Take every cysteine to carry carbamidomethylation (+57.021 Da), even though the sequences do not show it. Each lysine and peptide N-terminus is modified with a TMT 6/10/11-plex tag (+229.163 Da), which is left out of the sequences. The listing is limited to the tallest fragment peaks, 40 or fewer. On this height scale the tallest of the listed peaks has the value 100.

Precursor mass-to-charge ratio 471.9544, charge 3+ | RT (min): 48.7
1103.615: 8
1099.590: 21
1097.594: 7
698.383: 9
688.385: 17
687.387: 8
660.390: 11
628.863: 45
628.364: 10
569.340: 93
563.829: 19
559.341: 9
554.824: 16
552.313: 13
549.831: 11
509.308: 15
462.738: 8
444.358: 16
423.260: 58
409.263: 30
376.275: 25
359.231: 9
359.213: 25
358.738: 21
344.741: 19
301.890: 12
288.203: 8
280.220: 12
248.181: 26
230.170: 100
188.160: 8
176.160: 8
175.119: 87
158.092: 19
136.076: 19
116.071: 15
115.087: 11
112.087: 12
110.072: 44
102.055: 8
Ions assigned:
y(1) +R	175.119
y(2) +L	288.203
y(5) +PPS	569.340
y(6) +E	698.383
b(2) 2+ +KE	358.738
b(3) 2+ +E	423.260
b(6) 2+ +PPS	563.829
y(1)-NH3	158.092
y(5)-NH3	552.313
b(6)-H2O 2+	554.824
imm. E	102.055
imm. R-NH3	112.087
whole tag	230.170
Peptide call: KEEPPSLR
How sure: 0.95
Formula: C57[13C]8H110N14[15N]2O18
Theoretical neutral mass: 1412.8393 Da
Intensity explained: 51%
Backbone bonds with an ion: 4 of 7
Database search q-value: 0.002
Protein: Fibrinogen beta chain (Fgb, Q8K0E8)
Residues: 43-50
Protein's organism: Mus musculus
Neutral mass: 1412.841 Da
Stretches of unproven order: K1-E2, P4-S6

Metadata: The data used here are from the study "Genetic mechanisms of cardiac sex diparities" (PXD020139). The sample comes from Mus musculus. The study examines sex differences in mouse heart proteomes across the genetically diverse Collaborative Cross founder strains, in four core genotypes mice separating hormonal from chromosomal effects, and in embryonic day 9.5 hearts. Adult hearts were quantified with TMT 10-plex sets mixing sexes and strains or genotypes; embryonic hearts were analysed label-free. Sample details: material: heart; mixed conditions: sexes and strains or genotypes in one TMT set; fraction: 3. Proteolysis: trypsin. Acquisition: HCD on Q Exactive HF.